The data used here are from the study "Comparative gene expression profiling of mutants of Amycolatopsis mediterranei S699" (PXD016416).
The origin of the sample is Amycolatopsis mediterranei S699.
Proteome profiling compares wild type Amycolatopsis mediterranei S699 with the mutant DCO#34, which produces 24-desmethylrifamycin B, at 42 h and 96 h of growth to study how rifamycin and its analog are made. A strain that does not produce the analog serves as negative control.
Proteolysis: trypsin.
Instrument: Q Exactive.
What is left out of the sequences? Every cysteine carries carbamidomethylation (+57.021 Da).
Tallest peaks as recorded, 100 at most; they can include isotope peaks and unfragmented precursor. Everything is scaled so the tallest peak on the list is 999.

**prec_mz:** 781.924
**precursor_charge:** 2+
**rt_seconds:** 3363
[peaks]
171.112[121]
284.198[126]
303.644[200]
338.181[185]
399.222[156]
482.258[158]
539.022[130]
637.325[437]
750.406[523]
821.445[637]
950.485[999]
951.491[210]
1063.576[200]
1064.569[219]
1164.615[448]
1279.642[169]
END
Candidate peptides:
* IGLDTIEALAVEYR (high, 99%)
From protein: DUF885 domain-containing protein (RAM_15115, A0A9R0NVR3) | Organism: Amycolatopsis mediterranei | Observed mass: 1561.833 Da
Explained peaks: [(950.485, "y(8)"), (821.445, "y(7)"), (750.406, "y(6)"), (1164.615, "y(10)"), (637.325, "y(5)"), (951.491, "y(8) M+1"), (1063.576, "y(9)"), (338.181, "y(2)"), (1279.642, "y(11)"), (482.258, "b(5)-H2O"), (399.222, "b(4)"), (284.198, "b(3)"), (171.112, "b(2)")]